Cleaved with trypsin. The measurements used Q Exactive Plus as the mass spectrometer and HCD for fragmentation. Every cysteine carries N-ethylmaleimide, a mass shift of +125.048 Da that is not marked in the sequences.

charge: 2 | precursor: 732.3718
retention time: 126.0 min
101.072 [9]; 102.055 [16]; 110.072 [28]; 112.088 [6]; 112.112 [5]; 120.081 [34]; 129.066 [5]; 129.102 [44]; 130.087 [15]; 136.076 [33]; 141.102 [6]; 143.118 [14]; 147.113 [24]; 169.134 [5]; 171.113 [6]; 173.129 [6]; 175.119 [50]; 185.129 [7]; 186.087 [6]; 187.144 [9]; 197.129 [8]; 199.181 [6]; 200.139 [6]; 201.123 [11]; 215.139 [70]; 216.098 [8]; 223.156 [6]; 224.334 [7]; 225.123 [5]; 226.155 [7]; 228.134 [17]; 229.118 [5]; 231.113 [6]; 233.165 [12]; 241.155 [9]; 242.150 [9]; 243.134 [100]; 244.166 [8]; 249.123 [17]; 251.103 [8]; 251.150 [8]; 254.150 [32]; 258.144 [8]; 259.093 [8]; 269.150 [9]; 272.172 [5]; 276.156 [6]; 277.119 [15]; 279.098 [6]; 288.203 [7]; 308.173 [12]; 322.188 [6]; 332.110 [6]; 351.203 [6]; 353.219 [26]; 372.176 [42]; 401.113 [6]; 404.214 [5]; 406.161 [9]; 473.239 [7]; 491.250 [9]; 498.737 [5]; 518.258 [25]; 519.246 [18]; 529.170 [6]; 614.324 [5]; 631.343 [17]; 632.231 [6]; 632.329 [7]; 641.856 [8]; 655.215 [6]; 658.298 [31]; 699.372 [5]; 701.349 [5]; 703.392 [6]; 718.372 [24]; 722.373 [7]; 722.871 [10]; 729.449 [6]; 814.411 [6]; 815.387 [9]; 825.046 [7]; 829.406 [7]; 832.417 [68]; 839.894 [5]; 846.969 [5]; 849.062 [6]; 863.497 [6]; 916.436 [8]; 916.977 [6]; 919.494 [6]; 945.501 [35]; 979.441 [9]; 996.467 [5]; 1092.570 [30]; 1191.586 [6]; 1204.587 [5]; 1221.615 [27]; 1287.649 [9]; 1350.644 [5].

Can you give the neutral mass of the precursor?
Mass (neutral) 1462.729 Da, computed as (m/z − 1.00728) × 2.

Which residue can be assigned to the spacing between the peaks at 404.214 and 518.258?
The residue matching the gap of 114.044 is asparagine (N), residue mass 114.043.

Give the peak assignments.
101.07: imm(Q), 102.06: imm(E), 120.08: imm(F), 129.10: y1-H2O, 130.09: y1-NH3, 147.11: y1, 173.13: int(SL-CO), 200.14: int(IN-CO), 201.12: int(SL), 215.14: a2, 225.12: b2-H2O, 228.13: int(IN), 243.13: b2, 249.12: int(EF-CO), 258.14: y2-H2O, 259.09: int(EE), 276.16: y2, 277.12: int(EF), 372.18: b3, 404.21: y3, 406.16: int(EEF), 491.25: a4, 518.26: y4, 519.25: b4, 614.32: b5-H2O, 631.34: y5, 632.33: b5, 701.35: y6-NH3, 718.37: y6, 814.41: y7-H2O, 815.39: b7-H2O, 832.42: y7, 945.50: y8, 1092.57: y9, 1204.59: y10-NH3, 1221.62: y10, 1350.64: y11

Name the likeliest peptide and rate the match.
LEEFINSLNQEK
Estimated probability: 0.99

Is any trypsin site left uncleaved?
There are none.

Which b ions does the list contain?
b2, b3, b4 and b5.

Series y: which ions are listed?
y1, y2, y3, y4, y5, y6, y7, y8, y9, y10 and y11.